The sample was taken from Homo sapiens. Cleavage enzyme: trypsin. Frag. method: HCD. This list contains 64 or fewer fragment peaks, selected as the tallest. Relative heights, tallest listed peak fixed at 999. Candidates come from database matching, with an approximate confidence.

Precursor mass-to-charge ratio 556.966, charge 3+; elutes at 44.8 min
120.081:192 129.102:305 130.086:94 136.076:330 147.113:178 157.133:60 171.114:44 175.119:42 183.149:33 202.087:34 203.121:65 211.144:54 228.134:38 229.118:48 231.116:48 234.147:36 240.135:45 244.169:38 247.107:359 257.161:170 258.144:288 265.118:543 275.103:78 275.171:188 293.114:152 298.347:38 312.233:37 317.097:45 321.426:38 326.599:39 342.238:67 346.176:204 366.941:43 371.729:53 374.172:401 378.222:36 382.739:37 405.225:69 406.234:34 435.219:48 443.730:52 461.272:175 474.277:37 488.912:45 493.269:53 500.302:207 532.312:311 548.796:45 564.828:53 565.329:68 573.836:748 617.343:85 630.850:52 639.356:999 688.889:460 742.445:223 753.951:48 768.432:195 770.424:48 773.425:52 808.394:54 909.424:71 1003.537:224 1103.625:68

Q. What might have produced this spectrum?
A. EYVMFRTPLASVQK
Match confidence: almost certain, 99%

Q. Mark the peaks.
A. 147.113 = y1; 275.171 = y2; 461.272 = y4; 532.312 = y5; 742.445 = y7; 371.729 = y7 2+; 500.302 = y9 2+; 573.836 = y10 2+; 639.356 = y11 2+; 688.889 = y12 2+; 770.424 = y13 2+; 293.114 = b2; 129.102 = y1-H2O; 130.086 = y1-NH3; 257.161 = y2-H2O; 258.144 = y2-NH3; 564.828 = y10-H2O 2+; 565.329 = y10-NH3 2+; 630.850 = y11-NH3 2+; 275.103 = b2-H2O; 374.172 = b3-H2O; 909.424 = b7-H2O; 265.118 = a2; 183.149 = int(PL-CO); 203.121 = int(VM-CO); 211.144 = int(PL); 228.134 = int(VQ); 231.116 = int(VM); 405.225 = int(FRT); 435.219 = int(MFR); 120.081 = imm(F); 136.076 = imm(Y)

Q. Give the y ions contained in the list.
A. y1, y2, y4, y5, y7, y9, y10, y11, y12 and y13.

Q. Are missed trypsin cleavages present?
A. 1 (after R6).

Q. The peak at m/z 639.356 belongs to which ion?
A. The m/z 639.356 peak is y11 2+, meaning the last 11 residues (MFRTPLASVQK), charge 2+.

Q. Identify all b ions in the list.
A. b2.